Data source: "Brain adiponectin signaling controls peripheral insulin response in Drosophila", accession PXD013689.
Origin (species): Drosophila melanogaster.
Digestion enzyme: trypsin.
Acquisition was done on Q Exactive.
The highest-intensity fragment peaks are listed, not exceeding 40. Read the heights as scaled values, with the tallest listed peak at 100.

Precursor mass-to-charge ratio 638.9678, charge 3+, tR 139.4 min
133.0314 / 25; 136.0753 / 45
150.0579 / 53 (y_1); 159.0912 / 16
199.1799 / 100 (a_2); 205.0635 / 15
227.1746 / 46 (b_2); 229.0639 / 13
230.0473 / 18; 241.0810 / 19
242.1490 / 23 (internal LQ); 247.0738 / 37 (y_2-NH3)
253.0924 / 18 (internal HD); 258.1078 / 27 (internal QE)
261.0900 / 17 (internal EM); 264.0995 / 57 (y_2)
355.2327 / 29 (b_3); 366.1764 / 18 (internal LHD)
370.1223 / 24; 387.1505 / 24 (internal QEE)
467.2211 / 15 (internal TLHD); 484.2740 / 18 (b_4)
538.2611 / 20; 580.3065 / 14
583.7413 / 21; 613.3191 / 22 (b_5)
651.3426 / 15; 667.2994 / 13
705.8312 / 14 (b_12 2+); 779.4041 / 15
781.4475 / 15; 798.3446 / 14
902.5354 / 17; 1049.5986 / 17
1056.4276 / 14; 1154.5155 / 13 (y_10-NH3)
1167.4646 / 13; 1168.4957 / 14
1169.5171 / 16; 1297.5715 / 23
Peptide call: LLQEEMEATLHDIQNM
Assignment confidence: 90%
Modifications: none | Monoisotopic mass: 1913.8863 Da | Precursor mass error: -2.5 ppm | Intensity explained: 56% | Observed mass: 1913.882 Da | Residues whose order the peaks leave open: M6-D12, I13-Q14